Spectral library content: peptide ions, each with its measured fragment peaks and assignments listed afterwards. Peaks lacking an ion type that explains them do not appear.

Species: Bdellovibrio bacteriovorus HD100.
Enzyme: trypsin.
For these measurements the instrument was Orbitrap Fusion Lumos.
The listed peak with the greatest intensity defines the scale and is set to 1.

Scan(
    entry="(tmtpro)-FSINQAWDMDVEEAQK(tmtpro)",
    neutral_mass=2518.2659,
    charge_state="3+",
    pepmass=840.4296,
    mz=np.array([159.091, 219.079, 241.081, 243.107, 247.074, 258.123, 259.092, 302.113, 305.214, 362.100, 373.149, 451.319, 452.282, 521.303, 539.313, 548.178, 561.364, 562.349, 579.377, 624.402, 634.387, 650.413, 652.397, 761.444, 762.432, 766.439, 779.456, 866.507, 877.470, 890.490, 894.497, 908.499, 937.544, 948.512, 965.534, 1007.570, 1122.595, 1151.613, 1253.638, 1266.642, 1368.658, 1397.671, 1512.710, 1513.705]),
    i=np.array([0.35, 0.04, 0.04, 0.10, 0.06, 0.05, 0.07, 0.14, 0.12, 0.13, 0.09, 1.00, 0.23, 0.07, 0.42, 0.13, 0.08, 0.22, 0.56, 0.08, 0.08, 0.52, 0.58, 0.05, 0.04, 0.38, 0.30, 0.08, 0.04, 0.08, 0.50, 0.34, 0.08, 0.11, 0.92, 0.06, 0.10, 0.08, 0.03, 0.18, 0.04, 0.04, 0.07, 0.08]),
    annotation=["W immonium", "internal DM-CO", "internal EE-H2O", "internal NQ", "internal DM", "internal AW", "internal EE", "internal WD", "cleaved tag", "internal DMD", "internal AWD", "y1", "b1", "b2-H2O", "b2", "internal WDMD", "y2-H2O", "y2-NH3", "y2", "a3", "b3-H2O", "y3", "b3", "y4-H2O", "y4-NH3", "b4", "y4", "a5", "b5-NH3", "y5-H2O", "b5", "y5", "a6", "b6-NH3", "b6", "y6", "y7", "b7", "y8", "b8", "y9", "b9", "b10", "b10 M+1"]
)
Chance of being right: 0.99

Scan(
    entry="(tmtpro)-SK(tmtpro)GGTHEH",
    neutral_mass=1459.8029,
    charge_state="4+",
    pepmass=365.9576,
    mz=np.array([110.071, 156.077, 267.108, 285.119, 305.214, 392.247, 412.779, 422.178, 441.289, 469.800, 637.265]),
    i=np.array([0.39, 0.21, 0.46, 0.22, 1.00, 0.25, 0.21, 0.22, 0.19, 0.30, 0.13]),
    annotation=["H immonium", "y1", "y2-H2O", "y2", "cleaved tag", "b1", "b2(2+)", "y3", "b3(2+)", "b4(2+)", "y6"]
)
Chance of being right: 0.99

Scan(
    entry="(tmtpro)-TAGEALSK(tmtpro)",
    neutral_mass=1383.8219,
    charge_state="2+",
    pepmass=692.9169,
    mz=np.array([305.214, 329.146, 378.268, 406.262, 449.305, 451.319, 459.289, 477.299, 520.338, 534.321, 538.352, 651.436, 663.362, 683.913, 706.408, 722.471, 734.400, 819.489, 847.483, 851.518, 906.525, 908.537, 916.504, 934.517, 979.573]),
    i=np.array([0.42, 0.04, 0.11, 0.58, 0.11, 0.52, 0.08, 0.35, 0.06, 0.18, 1.00, 0.51, 0.80, 0.31, 0.07, 0.53, 0.92, 0.11, 0.82, 0.14, 0.05, 0.40, 0.11, 0.44, 0.44]),
    annotation=["cleaved tag", "internal AGEA", "a1", "b1", "a2", "y1", "b2-H2O", "b2", "y2-H2O", "b3", "y2", "y3", "b4", "prec-H2O(2+)", "a5", "y4", "b5", "a6", "b6", "y5", "a7", "y6", "b7-H2O", "b7", "y7"]
)
Chance of being right: 0.99

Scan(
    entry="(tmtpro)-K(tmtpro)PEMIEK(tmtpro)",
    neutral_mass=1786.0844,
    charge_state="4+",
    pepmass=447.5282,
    mz=np.array([226.164, 227.102, 281.680, 305.214, 369.261, 451.319, 482.309, 547.829, 562.350, 580.361, 604.371, 693.446]),
    i=np.array([0.02, 0.02, 0.05, 0.16, 0.41, 0.41, 1.00, 0.54, 0.09, 0.37, 0.04, 0.06]),
    annotation=["y1(2+)", "internal PE", "y2-H2O(2+)", "cleaved tag", "b1(2+)", "y1", "b3(2+)", "b4(2+)", "y2-H2O", "y2", "b5(2+)", "y3"]
)
Chance of being right: 0.98

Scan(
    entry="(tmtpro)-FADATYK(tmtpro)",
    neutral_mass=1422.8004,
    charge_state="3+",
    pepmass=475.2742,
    mz=np.array([136.076, 305.214, 307.695, 424.288, 451.319, 452.283, 523.320, 614.383, 638.346, 681.390, 709.383, 715.430, 782.435, 792.421, 810.431]),
    i=np.array([0.39, 0.15, 0.06, 0.07, 1.00, 0.31, 0.22, 0.44, 0.87, 0.06, 0.31, 0.06, 0.03, 0.14, 0.08]),
    annotation=["Y immonium", "cleaved tag", "y2(2+)", "a1", "y1", "b1", "b2", "y2", "b3", "a4", "b4", "y3", "a5", "b5-H2O", "b5"]
)
Chance of being right: 0.99